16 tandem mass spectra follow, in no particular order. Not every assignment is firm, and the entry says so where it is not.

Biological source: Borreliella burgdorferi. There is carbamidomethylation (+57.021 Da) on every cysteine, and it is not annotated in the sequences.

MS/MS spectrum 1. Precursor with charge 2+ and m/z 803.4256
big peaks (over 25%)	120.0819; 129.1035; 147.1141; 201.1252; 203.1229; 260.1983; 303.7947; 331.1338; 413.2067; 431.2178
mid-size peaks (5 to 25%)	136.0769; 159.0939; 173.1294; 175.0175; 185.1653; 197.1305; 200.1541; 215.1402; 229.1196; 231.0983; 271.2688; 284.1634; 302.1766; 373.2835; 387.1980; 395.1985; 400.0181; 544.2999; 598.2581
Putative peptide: no reliable match

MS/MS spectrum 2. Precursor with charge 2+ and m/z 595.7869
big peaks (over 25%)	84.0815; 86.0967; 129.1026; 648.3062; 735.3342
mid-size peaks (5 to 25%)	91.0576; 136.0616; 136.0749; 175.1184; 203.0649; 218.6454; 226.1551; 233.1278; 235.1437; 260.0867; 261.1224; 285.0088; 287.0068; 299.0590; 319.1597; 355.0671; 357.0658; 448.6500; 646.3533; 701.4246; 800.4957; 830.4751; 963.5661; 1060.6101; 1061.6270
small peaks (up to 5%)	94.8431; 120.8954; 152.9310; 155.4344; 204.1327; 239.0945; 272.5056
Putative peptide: unassigned

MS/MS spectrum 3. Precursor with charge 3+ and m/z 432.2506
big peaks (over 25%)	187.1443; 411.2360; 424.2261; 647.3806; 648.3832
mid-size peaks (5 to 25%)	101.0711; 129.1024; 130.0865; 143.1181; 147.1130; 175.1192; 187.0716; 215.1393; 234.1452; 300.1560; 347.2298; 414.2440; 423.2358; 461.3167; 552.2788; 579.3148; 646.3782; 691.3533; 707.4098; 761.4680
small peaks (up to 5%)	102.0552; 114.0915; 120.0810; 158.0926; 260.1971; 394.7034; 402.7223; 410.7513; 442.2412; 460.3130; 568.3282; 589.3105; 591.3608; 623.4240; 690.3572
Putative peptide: no confident match

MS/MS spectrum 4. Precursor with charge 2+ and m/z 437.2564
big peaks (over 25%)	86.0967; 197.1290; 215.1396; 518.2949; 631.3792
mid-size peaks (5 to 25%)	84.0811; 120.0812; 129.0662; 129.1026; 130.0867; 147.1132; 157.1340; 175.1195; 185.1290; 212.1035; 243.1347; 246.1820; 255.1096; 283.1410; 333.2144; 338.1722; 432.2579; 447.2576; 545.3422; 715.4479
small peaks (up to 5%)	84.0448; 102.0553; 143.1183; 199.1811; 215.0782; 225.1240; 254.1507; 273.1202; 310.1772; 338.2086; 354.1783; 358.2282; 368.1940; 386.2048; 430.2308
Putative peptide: (ac)-NGLLKER as its M+2 isotope (confidence 0.99)
Bond coverage: 4 of 6
Peaks accounted for:
175.1195,y1 +R
432.2579,y3 +KE
545.3422,y4 +L
715.4479,y6 +GL
358.2282,y6²⁺
129.0662,a1
84.0448,imm E-H2O
84.0811,imm K-NH3
86.0967,imm L/I
102.0553,imm E

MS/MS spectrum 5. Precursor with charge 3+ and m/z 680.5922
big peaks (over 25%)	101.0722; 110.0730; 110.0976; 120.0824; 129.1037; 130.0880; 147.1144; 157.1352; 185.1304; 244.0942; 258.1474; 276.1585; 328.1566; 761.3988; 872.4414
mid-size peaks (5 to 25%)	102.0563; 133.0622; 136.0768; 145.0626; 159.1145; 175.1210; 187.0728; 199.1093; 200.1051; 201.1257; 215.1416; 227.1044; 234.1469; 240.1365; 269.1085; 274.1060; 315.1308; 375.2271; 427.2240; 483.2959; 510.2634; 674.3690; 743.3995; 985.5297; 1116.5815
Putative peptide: no peptide assigned

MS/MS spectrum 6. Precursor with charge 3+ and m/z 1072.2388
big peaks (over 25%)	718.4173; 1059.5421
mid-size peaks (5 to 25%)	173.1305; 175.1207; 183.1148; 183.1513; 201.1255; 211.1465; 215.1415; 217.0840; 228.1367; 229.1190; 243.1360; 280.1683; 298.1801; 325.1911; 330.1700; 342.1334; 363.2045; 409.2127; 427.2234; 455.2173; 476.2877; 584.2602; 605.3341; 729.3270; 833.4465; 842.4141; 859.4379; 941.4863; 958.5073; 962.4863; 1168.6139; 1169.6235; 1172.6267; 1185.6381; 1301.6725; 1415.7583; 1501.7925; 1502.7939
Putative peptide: unknown

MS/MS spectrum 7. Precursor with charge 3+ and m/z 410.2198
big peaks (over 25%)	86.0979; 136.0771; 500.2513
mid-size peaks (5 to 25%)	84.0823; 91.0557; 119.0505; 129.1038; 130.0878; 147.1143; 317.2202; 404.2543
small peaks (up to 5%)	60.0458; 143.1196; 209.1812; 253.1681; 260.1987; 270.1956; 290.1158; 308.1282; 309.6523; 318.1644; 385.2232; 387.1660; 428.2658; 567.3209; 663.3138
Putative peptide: RIDN(deam)GPLSN(deam)IK (confidence 0.80); else RIDN(deam)GPLSNIK as its M+1 isotope (confidence 0.15)
Peaks accounted for, taking the likeliest candidate:
147.1143,y1 +K
260.1987,y2 +I
270.1956,b2 +RI
385.2232,b3 +D
500.2513,b4 +N(deam)
129.1038,y1-H2O
130.0878,y1-NH3
253.1681,b2-NH3
60.0458,imm S
84.0823,imm K-NH3
86.0979,imm L/I

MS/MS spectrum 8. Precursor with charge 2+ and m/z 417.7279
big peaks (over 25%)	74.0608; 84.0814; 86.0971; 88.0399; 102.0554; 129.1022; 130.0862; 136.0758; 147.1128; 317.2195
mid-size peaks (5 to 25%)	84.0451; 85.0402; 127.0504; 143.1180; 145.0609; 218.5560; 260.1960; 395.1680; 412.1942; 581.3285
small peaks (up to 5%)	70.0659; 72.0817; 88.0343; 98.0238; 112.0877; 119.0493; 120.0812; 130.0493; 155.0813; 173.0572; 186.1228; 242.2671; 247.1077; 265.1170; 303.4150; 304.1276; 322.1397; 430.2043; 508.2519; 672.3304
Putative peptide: SGPLCGIK as its M+3 isotope (confidence 0.99)
Bond coverage: 4 of 7
Peaks accounted for:
147.1128,y1 +K
260.1960,y2 +I
317.2195,y3 +G
145.0609,b2 +SG
129.1022,y1-H2O
130.0862,y1-NH3
127.0504,b2-H2O
70.0659,imm P
84.0814,imm K-NH3
86.0971,imm L/I

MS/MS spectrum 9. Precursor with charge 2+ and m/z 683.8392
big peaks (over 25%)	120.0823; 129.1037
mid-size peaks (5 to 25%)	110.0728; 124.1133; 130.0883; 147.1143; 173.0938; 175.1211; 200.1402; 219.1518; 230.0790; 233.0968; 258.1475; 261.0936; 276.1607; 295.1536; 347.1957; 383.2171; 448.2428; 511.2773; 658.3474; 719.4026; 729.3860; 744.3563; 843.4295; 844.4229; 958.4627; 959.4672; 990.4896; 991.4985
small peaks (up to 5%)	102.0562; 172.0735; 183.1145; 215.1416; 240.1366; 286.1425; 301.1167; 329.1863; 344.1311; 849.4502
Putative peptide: (ac)-MDKLKANDFN(deam)K (confidence 0.75); else (ac)-MDKLKAN(deam)DFNK (confidence 0.15); else (ac)-MDKLKANDFNK as its M+1 isotope (confidence 0.10)
Peaks accounted for, taking the likeliest candidate:
147.1143,y1 +K
658.3474,b5
729.3860,b6 +A
843.4295,b7 +N
958.4627,b8 +D
129.1037,y1-H2O
130.0883,y1-NH3
261.0936,a2
120.0823,imm F
959.4672,b8 iso1

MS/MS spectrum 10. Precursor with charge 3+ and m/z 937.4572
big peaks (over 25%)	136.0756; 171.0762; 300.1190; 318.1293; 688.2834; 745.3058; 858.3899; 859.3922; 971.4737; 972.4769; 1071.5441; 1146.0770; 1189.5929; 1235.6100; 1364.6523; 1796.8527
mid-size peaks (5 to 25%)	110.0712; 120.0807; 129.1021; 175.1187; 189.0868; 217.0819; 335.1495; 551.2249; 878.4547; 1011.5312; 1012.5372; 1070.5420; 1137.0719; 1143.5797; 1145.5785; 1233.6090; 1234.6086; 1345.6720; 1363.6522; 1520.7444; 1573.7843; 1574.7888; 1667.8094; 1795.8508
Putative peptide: no confident match

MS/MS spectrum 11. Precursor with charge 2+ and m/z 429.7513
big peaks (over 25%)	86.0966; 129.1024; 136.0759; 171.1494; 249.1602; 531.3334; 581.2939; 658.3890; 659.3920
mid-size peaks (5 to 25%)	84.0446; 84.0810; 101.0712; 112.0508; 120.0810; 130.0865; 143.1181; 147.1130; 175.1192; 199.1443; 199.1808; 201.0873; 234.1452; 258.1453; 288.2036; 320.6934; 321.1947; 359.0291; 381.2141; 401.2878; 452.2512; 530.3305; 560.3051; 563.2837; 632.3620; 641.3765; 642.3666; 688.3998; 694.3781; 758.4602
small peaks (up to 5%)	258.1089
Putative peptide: (ac)-KTGELIR (confidence 0.90)
Bond coverage: 5 of 6
Peaks accounted for:
175.1192,y1 +R
288.2036,y2 +I
401.2878,y3 +L
530.3305,y4 +E
688.3998,y6 +TG
143.1181,a1
84.0446,imm E-H2O
84.0810,imm K-NH3
86.0966,imm L/I

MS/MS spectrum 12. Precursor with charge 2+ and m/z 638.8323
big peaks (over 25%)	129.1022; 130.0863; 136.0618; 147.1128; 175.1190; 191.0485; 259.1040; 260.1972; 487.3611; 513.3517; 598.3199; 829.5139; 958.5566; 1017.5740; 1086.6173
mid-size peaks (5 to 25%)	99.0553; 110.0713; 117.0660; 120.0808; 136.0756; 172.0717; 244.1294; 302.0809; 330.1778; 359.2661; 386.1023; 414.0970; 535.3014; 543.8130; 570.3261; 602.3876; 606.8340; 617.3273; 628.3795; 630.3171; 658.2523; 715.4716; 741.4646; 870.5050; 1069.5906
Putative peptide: (ac)-M(ox)QENLDKVLK as its M+1 isotope (confidence 0.90)
Bond coverage: 9 of 9
Peaks accounted for:
147.1128,y1 +K
260.1972,y2 +L
359.2661,y3 +V
487.3611,y4 +K
602.3876,y5 +D
715.4716,y6 +L
829.5139,y7 +N
958.5566,y8 +E
1086.6173,y9 +Q
543.8130,y9²⁺
129.1022,y1-H2O
130.0863,y1-NH3
1069.5906,y9-NH3
535.3014,y9-NH3²⁺

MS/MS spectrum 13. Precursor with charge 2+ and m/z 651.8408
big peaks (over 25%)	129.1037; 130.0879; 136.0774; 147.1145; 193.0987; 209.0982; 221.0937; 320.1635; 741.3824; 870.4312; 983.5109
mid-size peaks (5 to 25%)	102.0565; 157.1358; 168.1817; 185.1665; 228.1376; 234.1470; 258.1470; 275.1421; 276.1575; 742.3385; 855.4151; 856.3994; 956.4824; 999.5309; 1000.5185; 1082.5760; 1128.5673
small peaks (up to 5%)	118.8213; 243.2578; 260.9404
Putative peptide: unidentified

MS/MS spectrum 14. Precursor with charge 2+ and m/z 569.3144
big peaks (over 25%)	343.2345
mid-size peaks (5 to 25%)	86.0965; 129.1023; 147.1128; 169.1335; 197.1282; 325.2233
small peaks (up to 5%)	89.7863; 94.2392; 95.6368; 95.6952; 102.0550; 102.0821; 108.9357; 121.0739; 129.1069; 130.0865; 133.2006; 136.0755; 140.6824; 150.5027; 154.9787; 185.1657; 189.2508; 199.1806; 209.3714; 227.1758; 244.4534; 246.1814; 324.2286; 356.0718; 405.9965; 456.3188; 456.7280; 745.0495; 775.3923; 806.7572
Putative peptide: unassigned

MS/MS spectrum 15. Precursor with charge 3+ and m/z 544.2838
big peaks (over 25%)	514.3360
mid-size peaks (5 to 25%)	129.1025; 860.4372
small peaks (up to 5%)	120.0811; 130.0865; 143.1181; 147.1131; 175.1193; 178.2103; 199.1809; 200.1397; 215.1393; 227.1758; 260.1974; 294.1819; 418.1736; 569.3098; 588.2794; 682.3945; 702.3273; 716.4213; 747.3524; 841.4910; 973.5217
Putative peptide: unidentified

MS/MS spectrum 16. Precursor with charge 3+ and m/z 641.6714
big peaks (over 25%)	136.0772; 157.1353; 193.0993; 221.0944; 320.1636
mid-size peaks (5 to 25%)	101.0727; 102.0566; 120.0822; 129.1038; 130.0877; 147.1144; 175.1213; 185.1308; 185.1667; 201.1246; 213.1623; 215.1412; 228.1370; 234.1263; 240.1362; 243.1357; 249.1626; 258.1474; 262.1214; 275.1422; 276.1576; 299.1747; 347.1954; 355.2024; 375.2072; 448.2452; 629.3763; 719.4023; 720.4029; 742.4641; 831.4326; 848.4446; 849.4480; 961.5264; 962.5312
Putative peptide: unassigned